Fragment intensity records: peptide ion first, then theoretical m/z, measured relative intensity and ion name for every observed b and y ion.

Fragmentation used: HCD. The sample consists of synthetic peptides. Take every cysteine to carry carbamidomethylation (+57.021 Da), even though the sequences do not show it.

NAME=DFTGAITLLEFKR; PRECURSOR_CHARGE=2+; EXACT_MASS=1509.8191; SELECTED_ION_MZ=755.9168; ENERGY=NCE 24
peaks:
175.119 (16) (y1)
263.103 (31) (b2)
303.214 (6) (y2)
364.150 (16) (b3)
403.250 (1) (y6^2+)
421.172 (8) (b4)
450.282 (16) (y3)
453.774 (3) (y7^2+)
492.209 (57) (b5)
510.316 (9) (y8^2+)
545.835 (9) (y9^2+)
574.345 (37) (y10^2+)
579.325 (28) (y4)
605.293 (22) (b6)
624.869 (93) (y11^2+)
692.409 (35) (y5)
698.403 (29) (y12^2+)
706.341 (12) (b7)
805.493 (31) (y6)
819.425 (7) (b8)
906.541 (100) (y7)
932.509 (4) (b9)
1019.625 (53) (y8)
1061.551 (4) (b10)
1090.662 (14) (y9)
1147.683 (39) (y10)
1208.620 (1) (b11)
1248.731 (18) (y11)
$$$$

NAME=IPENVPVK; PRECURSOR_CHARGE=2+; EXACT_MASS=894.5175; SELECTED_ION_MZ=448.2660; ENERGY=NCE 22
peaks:
147.113 (2) (y1)
211.144 (2) (b2)
246.181 (1) (y2)
340.187 (1) (b3)
343.234 (3) (y3)
391.724 (100) (y7^2+)
442.302 (1) (y4)
454.230 (1) (b4)
553.298 (1) (b5)
556.345 (2) (y5)
650.351 (1) (b6)
685.388 (6) (y6)
749.419 (1) (b7)
782.441 (20) (y7)
$$$$

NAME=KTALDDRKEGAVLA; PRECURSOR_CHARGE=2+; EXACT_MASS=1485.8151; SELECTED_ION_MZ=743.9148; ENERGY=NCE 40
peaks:
203.139 (91) (y2)
230.150 (48) (b2)
301.187 (20) (b3)
464.764 (10) (b8^2+)
529.285 (36) (b9^2+)
529.298 (36) (b5)
557.796 (20) (b10^2+)
593.315 (72) (b11^2+)
593.825 (33) (y11^2+)
629.344 (79) (y12^2+)
642.849 (56) (b12^2+)
644.325 (28) (b6)
687.404 (11) (y7)
699.391 (29) (b13^2+)
800.426 (40) (b7)
843.505 (68) (y8)
958.532 (94) (y9)
1073.559 (42) (y10)
1114.585 (14) (b10)
1185.622 (37) (b11)
1186.643 (56) (y11)
1257.680 (100) (y12)
1358.727 (41) (y13)
$$$$

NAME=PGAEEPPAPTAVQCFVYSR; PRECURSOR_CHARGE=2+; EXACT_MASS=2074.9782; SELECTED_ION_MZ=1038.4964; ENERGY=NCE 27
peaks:
155.081 (3) (b2)
175.119 (2) (y1)
226.119 (7) (b3)
262.151 (3) (y2)
355.161 (13) (b4)
425.214 (7) (y3)
484.204 (40) (b5)
524.283 (1) (y4)
581.257 (9) (b6)
664.327 (3) (y11^2+)
671.351 (2) (y5)
678.309 (1) (b7)
699.845 (1) (y12^2+)
748.372 (3) (y13^2+)
749.346 (15) (b8)
796.898 (100) (y14^2+)
831.382 (3) (y6)
846.399 (1) (b9)
861.419 (1) (y15^2+)
959.440 (6) (y7)
961.459 (1) (y17^2+)
1018.484 (1) (b11)
1058.509 (3) (y8)
1117.552 (2) (b12)
1129.546 (3) (y9)
1230.594 (1) (y10)
1245.611 (1) (b13)
1327.646 (22) (y11)
1398.683 (2) (y12)
1495.736 (11) (y13)
1592.789 (32) (y14)
1651.778 (1) (b16)
1721.832 (2) (y15)
$$$$

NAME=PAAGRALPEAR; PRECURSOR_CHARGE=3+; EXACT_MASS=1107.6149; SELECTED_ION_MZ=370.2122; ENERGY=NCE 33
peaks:
169.097 (6) (b2)
175.119 (18) (y1)
227.132 (2) (b5^2+)
236.629 (3) (y4^2+)
240.134 (2) (b3)
246.156 (23) (y2)
262.651 (1) (b6^2+)
293.171 (1) (y5^2+)
297.156 (1) (b4)
319.193 (4) (b7^2+)
375.199 (3) (y3)
406.741 (1) (y7^2+)
435.251 (4) (y8^2+)
453.257 (1) (b5)
470.770 (37) (y9^2+)
472.251 (25) (y4)
506.288 (100) (y10^2+)
524.294 (1) (b6)
585.336 (7) (y5)
637.378 (2) (b7)
656.373 (12) (y6)
$$$$